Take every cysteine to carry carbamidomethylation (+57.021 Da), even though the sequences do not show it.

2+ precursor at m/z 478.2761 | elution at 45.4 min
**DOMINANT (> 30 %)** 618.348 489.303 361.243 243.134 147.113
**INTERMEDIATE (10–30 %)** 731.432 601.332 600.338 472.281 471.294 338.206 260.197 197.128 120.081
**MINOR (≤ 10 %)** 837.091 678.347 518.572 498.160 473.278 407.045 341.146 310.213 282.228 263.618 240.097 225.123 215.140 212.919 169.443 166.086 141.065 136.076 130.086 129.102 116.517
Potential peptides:
1. [Gln->pyro-Glu]-QLLEQTLK, firm, 99%
Modified residues: cyclisation to pyroglutamate on the N-terminus
Elemental formula: C43H74N10O14
Calculated monoisotopic mass: 954.5386 Da
Intensity explained: 85%
Bond coverage: 6 of 7
Source protein: Cingulin-like protein 1 (CGNL1, Q0VF96)
Protein positions: 1036-1043
Species: Homo sapiens
Observed mass: 954.538 Da
Order not fixed by the main ion series: Q1-L2
Fragment ions:
129.102: y1-H2O
130.086: y1-NH3
147.113: y1
197.128: a2
215.140: internal TL
225.123: b2
243.134: internal LE
260.197: y2
310.213: a3
338.206: b3
361.243: y3
471.294: y4-H2O
472.281: y4-NH3
489.303: y4
600.338: y5-H2O
618.348: y5
678.347: b6-H2O
731.432: y6

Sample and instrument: Sample: Homo sapiens. The proteins underwent trypsin digestion. Fragmentation type: HCD.